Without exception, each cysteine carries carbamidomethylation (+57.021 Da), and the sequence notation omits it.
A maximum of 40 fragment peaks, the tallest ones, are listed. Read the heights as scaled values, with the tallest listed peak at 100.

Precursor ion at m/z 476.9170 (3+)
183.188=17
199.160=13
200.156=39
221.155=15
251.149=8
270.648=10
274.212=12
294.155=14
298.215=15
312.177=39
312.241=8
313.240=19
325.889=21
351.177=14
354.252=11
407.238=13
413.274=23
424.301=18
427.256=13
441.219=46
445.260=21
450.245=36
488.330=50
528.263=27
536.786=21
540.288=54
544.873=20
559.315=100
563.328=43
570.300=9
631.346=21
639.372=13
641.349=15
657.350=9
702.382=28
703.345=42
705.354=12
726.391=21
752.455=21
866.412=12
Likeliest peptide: (carb)-IHGVLYYVEHR
Est. probability: 99%
Mods: carbamylation on the N-terminus; Matched intensity: 36%; Source protein: Prolyl endopeptidase-like (PREPL, Q4J6C6); Position in protein: 296-306; Species: Homo sapiens
Labelled peaks: 270.648 -> y4(2+), 294.155 -> b2, 312.177 -> y2, 351.177 -> b3, 407.238 -> int HGVL, 441.219 -> y3, 450.245 -> b4, 540.288 -> y4, 563.328 -> b5, 703.345 -> y5, 726.391 -> b6, 866.412 -> y6

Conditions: The sample is from Homo sapiens. Experimental condition: strain: BT-474; material: cultured breast cancer cells; extract: full proteome, hydrophilic strong anion exchange fractionation; fraction: 20. The proteins were cleaved with trypsin. Fragmentation used: HCD.